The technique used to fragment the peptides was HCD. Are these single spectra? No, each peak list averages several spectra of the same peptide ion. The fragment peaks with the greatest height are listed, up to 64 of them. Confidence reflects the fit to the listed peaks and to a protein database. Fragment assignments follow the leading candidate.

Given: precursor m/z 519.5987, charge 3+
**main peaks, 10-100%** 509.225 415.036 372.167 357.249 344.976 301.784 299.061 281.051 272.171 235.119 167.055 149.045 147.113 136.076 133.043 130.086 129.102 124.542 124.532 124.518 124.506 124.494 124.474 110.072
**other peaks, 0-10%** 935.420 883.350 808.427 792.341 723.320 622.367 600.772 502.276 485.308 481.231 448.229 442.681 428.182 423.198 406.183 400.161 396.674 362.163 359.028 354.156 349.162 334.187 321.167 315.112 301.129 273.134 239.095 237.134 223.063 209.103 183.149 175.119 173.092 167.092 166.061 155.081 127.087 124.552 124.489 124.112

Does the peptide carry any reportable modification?
Nope.

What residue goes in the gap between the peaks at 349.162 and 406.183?
The residue matching the gap of 57.021 is glycine (G), residue mass 57.021.

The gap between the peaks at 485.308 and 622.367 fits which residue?
Here the gap is 137.059, a match for histidine (H) with its residue mass of 137.059.

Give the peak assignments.
imm(H) at 110.072, y1 at 147.113, y1-NH3 at 130.086, y1-H2O at 129.102, y3 at 357.249, y5 at 485.308, b2 at 155.081, b5 at 406.183, b13++ at 600.772, a4 at 321.167, y8 at 808.427, b4 at 349.162, b10 at 935.420, a2 at 127.087, y6 at 622.367

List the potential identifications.
PGGHGIETGEHGAPLK, probability 99%

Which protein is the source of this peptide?
Tryptophan synthase beta chain (trpB, P0A879), residues 257 to 272.

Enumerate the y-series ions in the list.
y1, y3, y5, y6 and y8.